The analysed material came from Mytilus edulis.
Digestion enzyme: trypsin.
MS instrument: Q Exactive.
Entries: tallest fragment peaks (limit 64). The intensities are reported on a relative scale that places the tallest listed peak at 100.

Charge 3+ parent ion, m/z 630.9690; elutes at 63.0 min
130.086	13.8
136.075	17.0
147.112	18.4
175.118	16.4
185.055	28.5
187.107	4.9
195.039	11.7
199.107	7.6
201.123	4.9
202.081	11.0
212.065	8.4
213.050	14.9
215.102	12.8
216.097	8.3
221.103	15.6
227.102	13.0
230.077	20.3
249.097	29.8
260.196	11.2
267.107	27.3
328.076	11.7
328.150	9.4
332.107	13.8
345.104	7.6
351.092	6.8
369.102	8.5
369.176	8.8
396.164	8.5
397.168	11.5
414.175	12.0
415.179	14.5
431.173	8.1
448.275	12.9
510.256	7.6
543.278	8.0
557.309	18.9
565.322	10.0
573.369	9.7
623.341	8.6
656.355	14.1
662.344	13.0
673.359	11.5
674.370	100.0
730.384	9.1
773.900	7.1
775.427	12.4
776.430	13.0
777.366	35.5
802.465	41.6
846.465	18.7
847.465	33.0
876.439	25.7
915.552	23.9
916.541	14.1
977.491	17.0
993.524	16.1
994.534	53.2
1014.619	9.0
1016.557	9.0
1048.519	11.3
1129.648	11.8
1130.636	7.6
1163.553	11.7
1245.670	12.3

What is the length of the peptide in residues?
Peptide length = 17 residues.

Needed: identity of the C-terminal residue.
That is lysine (K).

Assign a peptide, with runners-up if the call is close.
DNDSNTDDVIKPETSIK (prob. 99%)

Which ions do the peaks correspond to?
[(147.112, "y1"), (260.196, "y2"), (448.275, "y4"), (674.370, "y6"), (802.465, "y7"), (915.552, "y8"), (1014.619, "y9"), (1129.648, "y10"), (565.322, "y10^2"), (673.359, "y12^2"), (730.384, "y13^2"), (773.900, "y14^2"), (230.077, "b2"), (345.104, "b3"), (130.086, "y1-NH3"), (656.355, "y6-H2O"), (212.065, "b2-H2O"), (213.050, "b2-NH3"), (328.076, "b3-NH3"), (202.081, "a2"), (328.150, "internal PET"), (332.107, "internal TDD"), (415.179, "internal PETS"), (431.173, "internal TDDV")]

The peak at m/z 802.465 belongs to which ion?
For m/z 802.465, the assignment is y7: the last 7 residues (KPETSIK), charge 1+.

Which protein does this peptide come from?
AKAP1 (MEDL_43658, A0A8S3TAB0), residues 297 to 313.

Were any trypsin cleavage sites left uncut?
Zero missed sites.

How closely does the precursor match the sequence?
The calculated m/z comes out at 630.9691, for an error of -0.1 ppm.